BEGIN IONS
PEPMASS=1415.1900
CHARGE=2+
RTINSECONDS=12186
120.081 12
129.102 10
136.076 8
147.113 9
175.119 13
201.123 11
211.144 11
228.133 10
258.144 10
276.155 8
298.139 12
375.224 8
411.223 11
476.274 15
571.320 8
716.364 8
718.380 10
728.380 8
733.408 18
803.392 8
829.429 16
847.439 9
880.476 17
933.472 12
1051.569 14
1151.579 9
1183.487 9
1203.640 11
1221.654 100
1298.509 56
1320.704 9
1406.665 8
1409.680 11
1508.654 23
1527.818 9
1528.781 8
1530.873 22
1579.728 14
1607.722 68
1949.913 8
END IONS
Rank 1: ISILQC[Carbamidomethyl]HGDC[Carbamidomethyl]DPLVPLMFGSLTVEK
Est. probability: 90%
Calculated mass: 2828.3911 Da
Precursor mass error: -9.1 ppm
Matched intensity: 39%
Backbone bonds with an ion: 8 of 24
Protein match: Acyl-protein thioesterase 1 (LYPLA1, O75608)
Assigned peaks:
imm. F: 120.081
y1-H2O: 129.102
y1: 147.113
b2: 201.123
int PL: 211.144
y2-H2O: 258.144
y2: 276.155
y3: 375.224
y4: 476.274
y7: 733.408
y8: 880.476
y11-H2O: 1203.640
y11: 1221.654
b17: 1949.913

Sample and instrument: Sample organism: Homo sapiens. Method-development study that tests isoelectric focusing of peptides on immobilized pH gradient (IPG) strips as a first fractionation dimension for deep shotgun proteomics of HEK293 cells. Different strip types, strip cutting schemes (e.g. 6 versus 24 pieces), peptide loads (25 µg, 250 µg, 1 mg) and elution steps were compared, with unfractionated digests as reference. Experimental condition: run type: fraction series; strain: HEK293; material: cells; dose: 250 µg peptide; fraction: 02. Acquired with HCD fragmentation.